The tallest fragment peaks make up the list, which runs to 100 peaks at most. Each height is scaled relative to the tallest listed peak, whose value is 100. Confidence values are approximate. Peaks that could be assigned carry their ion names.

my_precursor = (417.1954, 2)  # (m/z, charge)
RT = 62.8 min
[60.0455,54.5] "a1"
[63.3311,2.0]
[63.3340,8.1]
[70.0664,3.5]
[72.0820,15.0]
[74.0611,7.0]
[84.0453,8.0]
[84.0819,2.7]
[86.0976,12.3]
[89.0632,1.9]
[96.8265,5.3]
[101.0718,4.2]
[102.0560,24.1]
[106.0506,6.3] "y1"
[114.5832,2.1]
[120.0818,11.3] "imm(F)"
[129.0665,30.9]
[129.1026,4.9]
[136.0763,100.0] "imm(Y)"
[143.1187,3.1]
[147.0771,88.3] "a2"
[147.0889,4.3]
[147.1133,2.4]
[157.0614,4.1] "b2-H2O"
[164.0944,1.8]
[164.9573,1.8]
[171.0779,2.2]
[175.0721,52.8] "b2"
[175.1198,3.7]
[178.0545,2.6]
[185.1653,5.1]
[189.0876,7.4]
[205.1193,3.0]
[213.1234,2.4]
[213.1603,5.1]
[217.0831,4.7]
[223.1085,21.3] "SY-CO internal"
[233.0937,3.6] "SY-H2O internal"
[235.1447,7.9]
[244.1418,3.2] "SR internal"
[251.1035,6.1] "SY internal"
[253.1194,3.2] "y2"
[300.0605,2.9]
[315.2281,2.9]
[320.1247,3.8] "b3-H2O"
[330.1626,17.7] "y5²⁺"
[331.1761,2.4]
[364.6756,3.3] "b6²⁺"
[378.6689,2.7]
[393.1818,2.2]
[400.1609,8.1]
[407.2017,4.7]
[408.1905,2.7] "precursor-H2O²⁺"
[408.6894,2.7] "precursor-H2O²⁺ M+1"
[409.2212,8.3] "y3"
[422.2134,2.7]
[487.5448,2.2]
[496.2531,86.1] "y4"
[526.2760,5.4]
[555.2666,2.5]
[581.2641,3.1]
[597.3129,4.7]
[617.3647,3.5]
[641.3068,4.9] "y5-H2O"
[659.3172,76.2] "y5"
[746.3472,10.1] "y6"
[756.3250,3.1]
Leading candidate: SSYSRFS, 0.99
Modified residues: none | Calculated monoisotopic mass: 832.3715 Da | Precursor mass error: +5.7 ppm | Bonds covered: 6 of 6 | Taxon: Homo sapiens | Measured neutral mass: 832.376 Da | Termini: one end was not made by the enzyme

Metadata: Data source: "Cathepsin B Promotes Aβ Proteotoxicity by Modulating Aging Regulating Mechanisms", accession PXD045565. Sample organism: Caenorhabditis elegans. Proteolysis was carried out with trypsin. Instrument and fragmentation method: Q Exactive, HCD.